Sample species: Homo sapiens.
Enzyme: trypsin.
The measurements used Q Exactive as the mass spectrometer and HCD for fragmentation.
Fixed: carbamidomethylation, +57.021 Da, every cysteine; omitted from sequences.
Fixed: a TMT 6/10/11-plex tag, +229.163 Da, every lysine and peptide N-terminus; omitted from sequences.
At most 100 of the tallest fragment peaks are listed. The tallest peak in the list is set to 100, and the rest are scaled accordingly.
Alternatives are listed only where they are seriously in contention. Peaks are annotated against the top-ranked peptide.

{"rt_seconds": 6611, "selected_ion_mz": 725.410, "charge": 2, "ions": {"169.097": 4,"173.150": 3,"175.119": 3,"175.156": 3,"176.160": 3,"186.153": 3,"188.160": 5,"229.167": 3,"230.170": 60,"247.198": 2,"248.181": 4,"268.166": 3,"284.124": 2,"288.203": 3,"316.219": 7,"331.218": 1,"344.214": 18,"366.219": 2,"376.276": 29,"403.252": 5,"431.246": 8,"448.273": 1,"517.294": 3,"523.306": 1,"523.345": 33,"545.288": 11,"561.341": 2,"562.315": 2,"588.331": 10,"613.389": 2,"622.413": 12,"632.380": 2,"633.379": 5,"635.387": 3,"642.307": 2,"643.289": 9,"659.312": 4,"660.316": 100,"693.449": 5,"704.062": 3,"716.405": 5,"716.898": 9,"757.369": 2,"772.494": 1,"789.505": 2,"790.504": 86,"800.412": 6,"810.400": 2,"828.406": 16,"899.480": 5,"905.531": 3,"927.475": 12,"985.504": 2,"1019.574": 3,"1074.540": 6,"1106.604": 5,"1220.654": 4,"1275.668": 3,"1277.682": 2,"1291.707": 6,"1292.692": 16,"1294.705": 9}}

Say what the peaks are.
376.276: y_1+, 523.345: y_2+, 622.413: y_3+, 693.449: y_4+, 790.504: y_5+, 905.531: y_6+, 1019.574: y_7+, 1106.604: y_8+, 344.214: b_1+, 431.246: b_2+, 545.288: b_3+, 660.316: b_4+, 757.369: b_5+, 828.406: b_6+, 927.475: b_7+, 1074.540: b_8+, 642.307: b_4-H2O+, 643.289: b_4-NH3+, 810.400: b_6-H2O+, 316.219: a_1+, 403.252: a_2+, 517.294: a_3+, 800.412: a_6+, 899.480: a_7+, 716.405: p-H2O++, 716.898: p-NH3++, 169.097: internal PA, 268.166: internal PAV, 284.124: internal DPA, 230.170: tag ion

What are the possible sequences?
NSNDPAVFK
Match probability: 99%

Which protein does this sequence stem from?
Platelet endothelial cell adhesion molecule (PECAM1, P16284), residues 457 to 465.

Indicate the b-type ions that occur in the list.
b1, b2, b3, b4, b5, b6, b7 and b8.